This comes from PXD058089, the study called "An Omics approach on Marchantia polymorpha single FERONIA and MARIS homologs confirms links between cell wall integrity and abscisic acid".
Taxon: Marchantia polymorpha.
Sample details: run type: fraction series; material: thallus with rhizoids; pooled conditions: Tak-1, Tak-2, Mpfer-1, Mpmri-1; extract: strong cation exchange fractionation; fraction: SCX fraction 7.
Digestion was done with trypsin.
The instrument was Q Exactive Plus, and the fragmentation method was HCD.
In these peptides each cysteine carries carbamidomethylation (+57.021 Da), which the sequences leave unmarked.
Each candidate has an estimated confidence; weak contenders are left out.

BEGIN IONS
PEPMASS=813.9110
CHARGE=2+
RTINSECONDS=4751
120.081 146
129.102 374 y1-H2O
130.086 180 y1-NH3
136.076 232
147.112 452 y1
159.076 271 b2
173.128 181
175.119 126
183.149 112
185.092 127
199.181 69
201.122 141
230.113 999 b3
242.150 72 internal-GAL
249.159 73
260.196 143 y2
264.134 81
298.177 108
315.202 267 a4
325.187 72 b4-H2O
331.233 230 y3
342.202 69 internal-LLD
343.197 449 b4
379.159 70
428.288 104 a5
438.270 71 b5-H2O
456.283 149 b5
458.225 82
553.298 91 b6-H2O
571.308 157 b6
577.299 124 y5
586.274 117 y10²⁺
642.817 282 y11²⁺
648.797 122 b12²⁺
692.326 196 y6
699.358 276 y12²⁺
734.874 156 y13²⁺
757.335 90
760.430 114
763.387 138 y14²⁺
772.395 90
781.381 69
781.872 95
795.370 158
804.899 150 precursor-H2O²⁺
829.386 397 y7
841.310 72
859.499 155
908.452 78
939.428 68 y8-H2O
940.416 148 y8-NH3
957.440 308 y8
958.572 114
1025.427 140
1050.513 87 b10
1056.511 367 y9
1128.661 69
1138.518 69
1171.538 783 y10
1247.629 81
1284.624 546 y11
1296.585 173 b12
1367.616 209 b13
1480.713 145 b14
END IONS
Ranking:
  TGALLDVQHDMDALK (prob. 99%)
Modified residues: none | Bonds covered: 13 of 14 | Order not fixed by the main ion series: M11-D12